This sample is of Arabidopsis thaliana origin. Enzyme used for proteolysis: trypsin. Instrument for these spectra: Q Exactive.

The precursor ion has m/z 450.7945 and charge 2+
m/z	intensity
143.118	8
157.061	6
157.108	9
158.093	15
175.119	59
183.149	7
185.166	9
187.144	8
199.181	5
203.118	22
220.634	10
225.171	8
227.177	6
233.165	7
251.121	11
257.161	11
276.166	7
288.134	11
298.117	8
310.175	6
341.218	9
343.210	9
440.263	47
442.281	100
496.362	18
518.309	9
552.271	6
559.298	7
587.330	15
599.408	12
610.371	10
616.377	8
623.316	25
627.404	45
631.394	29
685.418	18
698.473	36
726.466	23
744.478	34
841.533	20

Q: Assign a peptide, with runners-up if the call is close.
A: RLLLMVR, near certain

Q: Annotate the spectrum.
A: 175.12 y(1) +R, 518.31 y(4) +LMV, 631.39 y(5) +L, 744.48 y(6) +L, 496.36 b(4), 627.40 b(5) +M, 726.47 b(6) +V, 157.11 y(1)-H2O, 158.09 y(1)-NH3, 257.16 y(2)-NH3, 610.37 b(5)-NH3, 599.41 a(5), 698.47 a(6), 442.28 precursor-NH3(2+), 199.18 internal LL-CO, 227.18 internal LL

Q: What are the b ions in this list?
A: b4, b5 and b6.